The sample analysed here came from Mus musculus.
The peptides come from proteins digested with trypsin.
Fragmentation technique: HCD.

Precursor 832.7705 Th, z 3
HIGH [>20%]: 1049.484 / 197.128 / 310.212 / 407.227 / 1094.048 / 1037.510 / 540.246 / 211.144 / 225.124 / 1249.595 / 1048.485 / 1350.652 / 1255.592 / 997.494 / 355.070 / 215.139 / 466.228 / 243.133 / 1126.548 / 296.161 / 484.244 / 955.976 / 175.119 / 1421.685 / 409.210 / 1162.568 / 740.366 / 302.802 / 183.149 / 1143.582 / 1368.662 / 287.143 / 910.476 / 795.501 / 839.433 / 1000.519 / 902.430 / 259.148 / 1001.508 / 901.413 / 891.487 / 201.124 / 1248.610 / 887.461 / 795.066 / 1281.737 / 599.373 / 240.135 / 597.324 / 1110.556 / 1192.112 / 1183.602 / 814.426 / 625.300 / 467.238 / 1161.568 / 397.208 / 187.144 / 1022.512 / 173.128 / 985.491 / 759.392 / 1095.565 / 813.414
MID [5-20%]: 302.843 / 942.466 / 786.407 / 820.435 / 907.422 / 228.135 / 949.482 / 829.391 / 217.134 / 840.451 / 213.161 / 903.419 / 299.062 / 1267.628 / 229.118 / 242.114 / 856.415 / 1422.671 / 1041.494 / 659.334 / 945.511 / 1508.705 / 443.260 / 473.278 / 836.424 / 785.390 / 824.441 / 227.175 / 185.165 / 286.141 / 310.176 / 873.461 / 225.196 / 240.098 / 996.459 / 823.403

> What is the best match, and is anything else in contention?
IPVLYGEVEKLEESAVTVMFDK [99%]

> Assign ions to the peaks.
y3	409.210
y4	540.246
y6	740.366
y7	839.433
y8	910.476
y9	997.494
y10	1126.548
y11	1255.592
y12	1368.662
y14²⁺	813.414
y17²⁺	955.976
y18²⁺	1037.510
y19²⁺	1094.048
y20²⁺	1143.582
y21²⁺	1192.112
b2	211.144
b3	310.212
y12-H2O	1350.652
y21-NH3²⁺	1183.602
b15-H2O²⁺	820.435
a2	183.149
internal-GEV	286.141
internal-PVLY	473.278

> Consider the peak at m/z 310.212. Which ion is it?
m/z 310.212 is due to b3, that is, the first 3 residues (IPV), charge 1+.

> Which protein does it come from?
Methionine adenosyltransferase 2 subunit beta (Mat2b, Q99LB6), residues 182 to 203.

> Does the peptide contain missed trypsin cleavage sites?
Missed after K10; count 1.